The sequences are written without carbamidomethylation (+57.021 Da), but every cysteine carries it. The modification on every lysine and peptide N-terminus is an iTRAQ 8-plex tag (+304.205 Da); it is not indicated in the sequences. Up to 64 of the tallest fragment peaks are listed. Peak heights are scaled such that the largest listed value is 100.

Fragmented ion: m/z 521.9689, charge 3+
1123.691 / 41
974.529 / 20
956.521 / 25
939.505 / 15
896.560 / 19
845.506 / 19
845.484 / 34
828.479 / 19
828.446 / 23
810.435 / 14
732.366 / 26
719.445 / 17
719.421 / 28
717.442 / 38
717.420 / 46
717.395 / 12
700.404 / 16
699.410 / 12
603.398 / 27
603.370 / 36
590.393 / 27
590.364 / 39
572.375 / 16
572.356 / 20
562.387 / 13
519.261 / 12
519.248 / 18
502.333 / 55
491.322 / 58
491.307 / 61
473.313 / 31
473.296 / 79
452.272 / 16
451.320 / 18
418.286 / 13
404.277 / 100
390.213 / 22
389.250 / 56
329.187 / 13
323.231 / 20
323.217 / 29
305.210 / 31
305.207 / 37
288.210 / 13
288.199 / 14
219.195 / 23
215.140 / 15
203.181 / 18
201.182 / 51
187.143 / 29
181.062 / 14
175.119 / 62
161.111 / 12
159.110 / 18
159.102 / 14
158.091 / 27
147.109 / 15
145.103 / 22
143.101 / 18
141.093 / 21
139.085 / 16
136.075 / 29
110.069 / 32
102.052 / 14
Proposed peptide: VSVEQNTLTIR
Reliability: 99%
Modifications: only the fixed ones; Molecular formula: C60[13C]7H118N19[15N]O22; Calculated mass: 1562.8935 Da; Error: -5.5 ppm; Bonds covered: 9 of 10; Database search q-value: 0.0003; Residues whose order the peaks leave open: N6-T7
Peak identities: 404.277 is b(1)+, 473.296 is b(2)-H2O+, 175.119 is y(1)+, 491.307 is b(2)+, 389.250 is y(3)+, 502.333 is y(4)+, 717.420 is y(6)+, 845.484 is y(7)+, 305.210 is whole tag, 187.143 is internal TL-CO, 719.421 is b(4)+, 158.091 is y(1)-NH3+, 590.393 is b(3)+, 956.521 is y(8)-H2O+, 828.446 is y(7)-NH3+, 974.529 is y(8)+, 572.375 is b(3)-H2O+, 700.404 is y(6)-NH3+, 215.140 is internal TL, 288.199 is y(2)+, 562.387 is a(3)+, 699.410 is y(6)-H2O+

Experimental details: Species sampled: Arachis hypogaea. Recorded for this sample: run type: fraction series; material: shell; extract: high-pH reversed-phase peptide fraction; itraq channels: mixed treatment conditions. Peptides were generated by digestion with trypsin. Acquisition instrument: TripleTOF 5600.